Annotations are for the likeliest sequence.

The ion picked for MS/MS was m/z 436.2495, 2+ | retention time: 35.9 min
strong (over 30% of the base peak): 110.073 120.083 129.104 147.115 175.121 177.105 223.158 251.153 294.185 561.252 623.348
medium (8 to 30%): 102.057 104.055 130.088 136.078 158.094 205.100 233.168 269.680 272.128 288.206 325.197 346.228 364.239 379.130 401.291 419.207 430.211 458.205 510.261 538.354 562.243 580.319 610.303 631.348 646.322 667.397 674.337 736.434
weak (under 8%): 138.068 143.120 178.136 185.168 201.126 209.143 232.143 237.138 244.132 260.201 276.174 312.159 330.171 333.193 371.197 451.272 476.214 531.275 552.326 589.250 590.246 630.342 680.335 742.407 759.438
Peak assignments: 102.06: imm E; 110.07: imm H; 120.08: imm F; 158.09: y1-NH3; 175.12: y1; 177.11: a2; 205.10: b2; 269.68: y4++; 288.21: y2; 325.20: y5-H2O++; 364.24: internal HII; 401.29: y3; 538.35: y4; 667.40: y5
Best match: GFEHIIR [0.98]
Elemental formula: C40H62N12O10
Theoretical neutral mass: 870.4712 Da
Precursor error: +15.2 ppm
Explained intensity: 34%
Bonds covered: 5 of 6
Source protein: Transcriptional regulator, TetR family (C122C_1119, A0ABP2B1Q8)
Species: Leuconostoc gasicomitatum
Neutral mass: 870.484 Da
Stretches of unproven order: G1-F2

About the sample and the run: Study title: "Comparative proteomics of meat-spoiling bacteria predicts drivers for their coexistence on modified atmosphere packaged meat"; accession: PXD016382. Conditions of this sample: material: bacterial cells; medium: meat simulation medium; time: exponential growth phase. For digestion, trypsin was used. The peptide ions were fragmented by HCD; the mass spectrometer was Q Exactive HF-X.